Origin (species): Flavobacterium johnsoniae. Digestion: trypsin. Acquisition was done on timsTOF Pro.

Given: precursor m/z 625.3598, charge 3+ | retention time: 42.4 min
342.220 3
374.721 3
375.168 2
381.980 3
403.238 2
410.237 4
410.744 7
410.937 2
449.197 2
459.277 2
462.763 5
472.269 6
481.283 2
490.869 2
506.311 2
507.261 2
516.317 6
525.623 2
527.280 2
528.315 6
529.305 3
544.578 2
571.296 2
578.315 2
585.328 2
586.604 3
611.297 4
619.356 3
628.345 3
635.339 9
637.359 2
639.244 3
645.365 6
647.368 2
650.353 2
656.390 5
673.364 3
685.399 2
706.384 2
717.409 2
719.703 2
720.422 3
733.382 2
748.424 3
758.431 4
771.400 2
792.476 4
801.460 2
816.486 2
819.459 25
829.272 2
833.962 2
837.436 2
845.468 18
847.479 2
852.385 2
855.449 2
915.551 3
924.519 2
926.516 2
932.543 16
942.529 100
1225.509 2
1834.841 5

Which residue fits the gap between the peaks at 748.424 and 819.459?
Here the gap is 71.035, a match for alanine (A) with its residue mass of 71.037.

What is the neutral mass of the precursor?
The value is 1873.058 Da, the product of (m/z − 1.00728) and 3.

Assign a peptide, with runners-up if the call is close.
LKEYTIAIPSLEIQQK [confident, 99%]

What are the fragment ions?
942.529 y8+, 819.459 b7+, 845.468 y7+, 932.543 b8+, 635.339 b5+, 528.315 y9++, 645.365 y5+, 516.317 y4+, 462.763 y8-H2O++, 758.431 y6+, 410.237 b7++, 748.424 b6+, 374.721 b6++, 619.356 parent-H2O+++, 801.460 b7-H2O+, 924.519 y8-H2O+, 403.238 y3+

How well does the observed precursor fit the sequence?
From the calculated m/z, 625.3593, an error of +0.8 ppm follows.